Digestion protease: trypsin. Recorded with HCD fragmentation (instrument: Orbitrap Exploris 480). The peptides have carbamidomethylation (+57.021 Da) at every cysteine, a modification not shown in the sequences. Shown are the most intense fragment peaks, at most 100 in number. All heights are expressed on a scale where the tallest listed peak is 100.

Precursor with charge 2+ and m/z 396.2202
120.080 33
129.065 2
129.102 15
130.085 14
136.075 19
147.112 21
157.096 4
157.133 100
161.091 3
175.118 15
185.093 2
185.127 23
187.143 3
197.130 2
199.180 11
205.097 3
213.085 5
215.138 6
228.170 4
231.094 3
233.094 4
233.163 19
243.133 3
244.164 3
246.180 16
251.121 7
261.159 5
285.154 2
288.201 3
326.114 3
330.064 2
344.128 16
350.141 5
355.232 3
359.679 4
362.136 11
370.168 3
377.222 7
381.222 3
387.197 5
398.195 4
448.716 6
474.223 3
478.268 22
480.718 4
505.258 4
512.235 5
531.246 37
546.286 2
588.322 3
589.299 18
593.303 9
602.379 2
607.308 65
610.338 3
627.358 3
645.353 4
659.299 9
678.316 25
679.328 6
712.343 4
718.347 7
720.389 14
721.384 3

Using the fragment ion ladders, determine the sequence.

Precursor record: m/z 396.2202 | charge 2+ | neutral mass 790.426 Da.

The y ladder begins at 19.018 (water plus a proton) and is read from the C-terminus:
y1 147.112: +128.094 = K
y2 246.180: +99.068 = V
y3 377.222: +131.042 = M
y4 478.268: +101.046 = T
y5 607.308: +129.040 = E
y6 720.389: +113.081 = L/I
The whole peptide (MH+) lies 71.04 above the last y ion, matching A

Assigned peptide ALETMVK, theoretical mass 790.426 Da. Telling L from I takes more than these masses.

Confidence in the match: almost certain
Explained peaks: 129.102 [y1-H2O] | 130.085 [y1-NH3] | 147.112 [y1] | 157.133 [a2] | 185.127 [b2] | 205.097 [internal-TM-CO] | 213.085 [internal-ET-H2O] | 215.138 [internal-LE-CO] | 228.170 [y2-H2O] | 231.094 [internal-ET] | 233.094 [internal-TM] | 243.133 [internal-LE] | 246.180 [y2] | 344.128 [internal-ETM-H2O] | 362.136 [internal-ETM] | 377.222 [y3] | 478.268 [y4] | 589.299 [y5-H2O] | 607.308 [y5] | 720.389 [y6]